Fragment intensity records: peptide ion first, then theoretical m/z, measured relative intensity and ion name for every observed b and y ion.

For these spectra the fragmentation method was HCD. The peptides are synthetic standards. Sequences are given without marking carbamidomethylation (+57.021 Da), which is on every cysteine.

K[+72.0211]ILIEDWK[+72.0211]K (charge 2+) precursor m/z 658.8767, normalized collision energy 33
147.11 [23] [y1]
314.21 [50] [b2]
347.23 [35] [y2]
427.29 [27] [b3]
533.31 [22] [y3]
540.38 [2] [b4]
648.34 [19] [y4]
777.38 [35] [y5]
784.45 [2] [b6]
890.46 [43] [y6]
1003.55 [100] [y7]
1116.63 [13] [y8]

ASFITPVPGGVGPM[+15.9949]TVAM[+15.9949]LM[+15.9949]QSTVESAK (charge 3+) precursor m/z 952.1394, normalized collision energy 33
147.11 [39] [y1]
218.15 [30] [y2]
305.18 [80] [y3]
306.14 [98] [b3]
361.19 [21] [y7++]
419.23 [59] [b4]
434.22 [72] [y4]
520.28 [100] [b5]
533.29 [38] [y5]
617.33 [20] [b6]
634.34 [42] [y6]
716.40 [52] [b7]
721.37 [99] [y7]
849.43 [82] [y8]
1026.56 [23] [b11]
1327.62 [11] [y12]
1327.67 [11] [b14]

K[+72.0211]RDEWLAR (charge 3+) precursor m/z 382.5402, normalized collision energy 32
123.58 [1] [y2++]
175.12 [53] [y1]
179.12 [2] [b2++]
180.12 [6] [y3++]
236.63 [4] [b3++]
246.16 [89] [y2]
273.16 [4] [y4++]
301.15 [8] [b4++]
357.22 [5] [b2]
359.24 [100] [y3]
394.19 [4] [b5++]
395.20 [1] [y6++]
450.73 [3] [b6++]
472.25 [17] [b3]
473.25 [10] [y7++]
545.32 [19] [y4]
601.29 [66] [b4]
787.37 [23] [b5]
789.39 [1] [y6]
900.46 [1] [b6]

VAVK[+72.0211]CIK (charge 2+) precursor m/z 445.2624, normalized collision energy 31
147.11 [50] [y1]
171.11 [100] [b2]
260.20 [9] [y2]
270.18 [10] [b3]
630.33 [1] [b5]
743.41 [1] [b6]

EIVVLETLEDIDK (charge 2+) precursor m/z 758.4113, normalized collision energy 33
147.11 [7] [y1]
243.13 [100] [b2]
262.14 [16] [y2]
342.20 [61] [b3]
375.22 [14] [y3]
441.27 [15] [b4]
490.25 [25] [y4]
538.28 [2] [y9++]
554.35 [3] [b5]
619.29 [21] [y5]
732.38 [20] [y6]
784.45 [2] [b7]
833.43 [43] [y7]
962.47 [61] [y8]
1075.55 [92] [y9]
1174.62 [51] [y10]
1273.69 [28] [y11]